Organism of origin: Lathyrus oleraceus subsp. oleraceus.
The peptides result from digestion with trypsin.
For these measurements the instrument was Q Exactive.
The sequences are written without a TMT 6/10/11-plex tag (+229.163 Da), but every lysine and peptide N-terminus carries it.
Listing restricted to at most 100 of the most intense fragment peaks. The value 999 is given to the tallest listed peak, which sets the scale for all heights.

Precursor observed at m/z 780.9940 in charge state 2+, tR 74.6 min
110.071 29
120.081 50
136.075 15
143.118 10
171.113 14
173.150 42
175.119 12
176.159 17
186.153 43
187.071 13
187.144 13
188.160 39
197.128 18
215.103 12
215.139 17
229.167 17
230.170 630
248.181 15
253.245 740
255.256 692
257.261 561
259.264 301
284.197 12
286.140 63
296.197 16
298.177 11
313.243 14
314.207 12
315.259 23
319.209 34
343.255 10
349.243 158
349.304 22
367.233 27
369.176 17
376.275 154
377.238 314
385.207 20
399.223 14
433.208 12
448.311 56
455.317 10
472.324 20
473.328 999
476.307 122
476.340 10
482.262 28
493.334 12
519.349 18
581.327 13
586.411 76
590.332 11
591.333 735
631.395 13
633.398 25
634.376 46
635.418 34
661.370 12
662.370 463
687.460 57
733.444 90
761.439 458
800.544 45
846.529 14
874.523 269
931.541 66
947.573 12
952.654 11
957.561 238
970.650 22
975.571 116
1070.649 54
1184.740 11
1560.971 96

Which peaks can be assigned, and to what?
{"y1": 376.275, "y2": 473.328, "y3": 586.411, "y4": 687.460, "y5": 800.544, "y7": 970.650, "y9": 1184.740, "b1": 377.238, "b2": 476.307, "b3": 591.333, "b4": 662.370, "b5": 761.439, "b6": 874.523, "b7": 975.571, "y2-H2O": 455.317, "b7-H2O": 957.561, "b8-H2O": 1070.649, "a1": 349.243, "a2": 448.311, "a4": 634.376, "a5": 733.444, "a6": 846.529, "a7": 947.573, "prec": 1560.971, "int. AV-CO": 143.118, "int. AV": 171.113, "int. DA": 187.071, "int. LT-CO": 187.144, "int. LT-H2O": 197.128, "int. VD": 215.103, "int. LT": 215.139, "int. AVL": 284.197, "int. VDA": 286.140, "int. VLT-H2O": 296.197, "int. VLT": 314.207, "int. VDAV": 385.207, "int. DAVL": 399.223, "imm(F)": 120.081, "whole tag": 230.170}

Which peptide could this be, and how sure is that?
FVDAVLTIPK
Estimated probability: 0.99

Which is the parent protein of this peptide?
Probable UDP-arabinopyranose mutase 1 (UPTG, O04300, Pisum sativum), residues 192 to 201.

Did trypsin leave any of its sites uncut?
No missed sites.